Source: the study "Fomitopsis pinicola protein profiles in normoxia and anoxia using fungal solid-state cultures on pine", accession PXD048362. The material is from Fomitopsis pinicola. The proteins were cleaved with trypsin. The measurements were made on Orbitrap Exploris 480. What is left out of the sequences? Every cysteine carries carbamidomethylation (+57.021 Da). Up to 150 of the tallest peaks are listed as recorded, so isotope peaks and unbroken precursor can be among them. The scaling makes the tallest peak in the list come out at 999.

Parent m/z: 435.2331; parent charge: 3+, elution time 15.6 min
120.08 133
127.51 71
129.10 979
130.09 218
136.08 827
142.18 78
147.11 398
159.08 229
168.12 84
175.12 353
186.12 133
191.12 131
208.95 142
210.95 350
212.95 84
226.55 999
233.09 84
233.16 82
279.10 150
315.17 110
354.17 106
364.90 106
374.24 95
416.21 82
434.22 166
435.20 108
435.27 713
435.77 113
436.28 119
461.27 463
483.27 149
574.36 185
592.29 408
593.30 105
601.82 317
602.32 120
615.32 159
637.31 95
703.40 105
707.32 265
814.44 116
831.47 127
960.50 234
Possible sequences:
1. TGGKEQELSGGIK | 0.99
Modifications: none; Molecular formula: C54H94N16O21; Theoretical neutral mass: 1302.6779 Da; Matched intensity: 38%; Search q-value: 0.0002; Order not fixed by the main ion series: G3-K4, G10-I12
Assigned peaks: {"147.11": "y1", "374.24": "y4", "461.27": "y5", "574.36": "y6", "703.40": "y7", "831.47": "y8", "960.50": "y9", "601.82": "y12++", "159.08": "b2", "129.10": "y1-H2O", "130.09": "y1-NH3", "814.44": "y8-NH3", "593.30": "y12-NH3++", "315.17": "internal GKE", "602.32": "y12++ iso1"}